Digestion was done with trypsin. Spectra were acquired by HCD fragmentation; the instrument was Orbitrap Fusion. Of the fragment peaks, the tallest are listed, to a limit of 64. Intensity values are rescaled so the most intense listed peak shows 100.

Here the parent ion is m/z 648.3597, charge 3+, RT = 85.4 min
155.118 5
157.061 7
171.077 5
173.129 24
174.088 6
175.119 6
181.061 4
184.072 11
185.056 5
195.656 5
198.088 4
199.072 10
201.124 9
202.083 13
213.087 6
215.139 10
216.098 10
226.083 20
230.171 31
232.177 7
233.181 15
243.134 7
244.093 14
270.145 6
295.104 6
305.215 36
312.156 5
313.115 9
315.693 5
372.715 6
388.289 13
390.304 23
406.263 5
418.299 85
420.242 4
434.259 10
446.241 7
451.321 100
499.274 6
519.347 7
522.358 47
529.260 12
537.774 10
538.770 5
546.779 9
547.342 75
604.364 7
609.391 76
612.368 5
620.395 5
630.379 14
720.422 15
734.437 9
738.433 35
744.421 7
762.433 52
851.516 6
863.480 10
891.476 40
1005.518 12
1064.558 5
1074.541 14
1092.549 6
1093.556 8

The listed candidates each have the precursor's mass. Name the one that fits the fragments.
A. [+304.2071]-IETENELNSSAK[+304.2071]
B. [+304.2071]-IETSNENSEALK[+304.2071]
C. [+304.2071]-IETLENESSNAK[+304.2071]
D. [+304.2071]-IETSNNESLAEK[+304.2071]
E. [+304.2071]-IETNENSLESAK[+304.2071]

E, i.e. [+304.2071]-IETNENSLESAK[+304.2071]. Ion matches (b and y): 6 for A, 5 for B, 4 for C, 5 for D and 11 for E.

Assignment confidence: high, 99%
Explained peaks: 173.13 = int(SL-28); 174.09 = int(NS-28); 184.07 = int(NS-18); 198.09 = int(TN-18); 201.12 = int(SL); 202.08 = int(NS); 215.14 = int(LE-28); 216.10 = int(TN); 226.08 = int(NE-18); 243.13 = int(LE); 244.09 = int(NE); 305.22 = whole tag; 390.30 = a1; 418.30 = b1; 451.32 = y1; 519.35 = a2; 522.36 = y2; 547.34 = b2; 609.39 = y3; 620.40 = a3; 630.38 = b3-18; 720.42 = y4-18; 734.44 = a4; 738.43 = y4; 744.42 = b4-18; 762.43 = b4; 851.52 = y5; 863.48 = a5; 891.48 = b5; 1005.52 = b6; 1064.56 = a7; 1074.54 = b7-18; 1092.55 = b7; 1093.56 = b7 isotope